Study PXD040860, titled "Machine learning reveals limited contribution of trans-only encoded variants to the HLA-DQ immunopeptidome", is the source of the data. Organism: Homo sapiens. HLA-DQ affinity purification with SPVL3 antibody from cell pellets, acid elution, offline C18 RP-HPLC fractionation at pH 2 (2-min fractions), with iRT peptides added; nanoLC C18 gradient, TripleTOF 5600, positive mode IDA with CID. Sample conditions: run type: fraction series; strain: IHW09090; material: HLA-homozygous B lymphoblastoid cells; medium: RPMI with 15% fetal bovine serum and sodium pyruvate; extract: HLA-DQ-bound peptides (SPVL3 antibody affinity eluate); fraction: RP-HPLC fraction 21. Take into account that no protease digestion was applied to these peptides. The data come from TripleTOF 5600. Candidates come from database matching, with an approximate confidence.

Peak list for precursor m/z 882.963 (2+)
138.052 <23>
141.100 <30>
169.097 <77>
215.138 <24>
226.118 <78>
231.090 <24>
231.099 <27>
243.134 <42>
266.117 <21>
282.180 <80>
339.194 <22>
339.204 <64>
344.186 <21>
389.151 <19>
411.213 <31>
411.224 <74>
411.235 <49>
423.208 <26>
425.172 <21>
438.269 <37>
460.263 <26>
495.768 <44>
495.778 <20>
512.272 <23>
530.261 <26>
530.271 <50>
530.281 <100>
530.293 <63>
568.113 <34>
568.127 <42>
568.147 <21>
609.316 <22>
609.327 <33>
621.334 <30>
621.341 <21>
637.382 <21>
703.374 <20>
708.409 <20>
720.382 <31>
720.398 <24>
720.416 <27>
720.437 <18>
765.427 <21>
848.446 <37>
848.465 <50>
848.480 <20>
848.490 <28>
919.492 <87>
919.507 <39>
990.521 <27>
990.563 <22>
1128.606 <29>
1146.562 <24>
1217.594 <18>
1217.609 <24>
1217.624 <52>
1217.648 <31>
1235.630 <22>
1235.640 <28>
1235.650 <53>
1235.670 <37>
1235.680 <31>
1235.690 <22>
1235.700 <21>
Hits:
1. NPAPQIVQAASSAPALET (probable)
Modified residues: none
Explained intensity: 32%
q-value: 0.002
Organism: Homo sapiens
Marked peaks:
138.052 <23> unassigned
141.100 <30> unassigned
169.097 <77> unassigned
215.138 <24> unassigned
226.118 <78> unassigned
231.090 <24> unassigned
231.099 <27> y(2)-H2O
243.134 <42> unassigned
266.117 <21> b(3)-NH3
282.180 <80> internal PAL
339.194 <22> unassigned
339.204 <64> internal PQI
344.186 <21> y(3)-H2O
389.151 <19> unassigned
411.213 <31> unassigned
411.224 <74> internal PALE
411.235 <49> unassigned
423.208 <26> unassigned
425.172 <21> unassigned
438.269 <37> internal PQIV
460.263 <26> unassigned
495.768 <44> unassigned
495.778 <20> unassigned
512.272 <23> y(5)-H2O
530.261 <26> unassigned
530.271 <50> unassigned
530.281 <100> y(5)
530.293 <63> unassigned
568.113 <34> unassigned
568.127 <42> unassigned
568.147 <21> unassigned
609.316 <22> unassigned
609.327 <33> unassigned
621.334 <30> b(6)
621.341 <21> unassigned
637.382 <21> unassigned
703.374 <20> b(7)-NH3
708.409 <20> unassigned
720.382 <31> unassigned
720.398 <24> b(7)
720.416 <27> unassigned
720.437 <18> unassigned
765.427 <21> unassigned
848.446 <37> unassigned
848.465 <50> b(8)
848.480 <20> unassigned
848.490 <28> unassigned
919.492 <87> unassigned
919.507 <39> b(9)
990.521 <27> b(10)
990.563 <22> unassigned
1128.606 <29> unassigned
1146.562 <24> unassigned
1217.594 <18> unassigned
1217.609 <24> unassigned
1217.624 <52> b(13)-H2O
1217.648 <31> unassigned
1235.630 <22> unassigned
1235.640 <28> b(13)
1235.650 <53> unassigned
1235.670 <37> unassigned
1235.680 <31> unassigned
1235.690 <22> unassigned
1235.700 <21> unassigned